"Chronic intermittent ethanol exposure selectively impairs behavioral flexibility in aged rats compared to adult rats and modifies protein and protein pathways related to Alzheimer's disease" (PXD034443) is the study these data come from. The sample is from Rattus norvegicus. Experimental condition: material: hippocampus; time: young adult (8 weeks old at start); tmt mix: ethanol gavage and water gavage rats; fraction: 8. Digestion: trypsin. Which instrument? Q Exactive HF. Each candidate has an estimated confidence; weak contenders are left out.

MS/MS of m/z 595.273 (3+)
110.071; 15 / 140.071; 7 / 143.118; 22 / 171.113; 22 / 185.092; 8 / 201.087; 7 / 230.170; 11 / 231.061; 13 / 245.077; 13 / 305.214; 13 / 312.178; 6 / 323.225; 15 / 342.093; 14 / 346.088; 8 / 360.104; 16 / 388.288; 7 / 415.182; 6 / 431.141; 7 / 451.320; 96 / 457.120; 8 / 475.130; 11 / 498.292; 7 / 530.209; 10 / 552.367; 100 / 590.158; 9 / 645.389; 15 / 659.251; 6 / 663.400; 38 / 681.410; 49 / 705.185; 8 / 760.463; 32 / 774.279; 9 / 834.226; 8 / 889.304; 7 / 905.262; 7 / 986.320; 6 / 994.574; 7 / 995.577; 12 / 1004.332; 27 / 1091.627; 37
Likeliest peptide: VAEDDEDDDVETK[+304.2071] (prob. 99%)
Modifications: a TMTpro tag on K13
Monoisotopic mass: 1782.7968 Da
Bonds covered: 10 of 12
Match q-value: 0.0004
Precursor neutral mass: 1782.797 Da
Order not fixed by the main ion series: V1-A2, E3-D4
Marked peaks: 451.320 = y1, 552.367 = y2, 681.410 = y3, 171.113 = b2, 415.182 = b4, 530.209 = b5, 659.251 = b6, 774.279 = b7, 889.304 = b8, 1004.332 = b9, 663.400 = y3-H2O, 986.320 = b9-H2O, 143.118 = a2, 201.087 = internal-AE, 231.061 = internal-DD, 245.077 = internal-ED, 342.093 = internal-EDD-H2O, 346.088 = internal-DDD, 360.104 = internal-EDD, 431.141 = internal-AEDD, 475.130 = internal-DDED, 305.214 = cleaved tag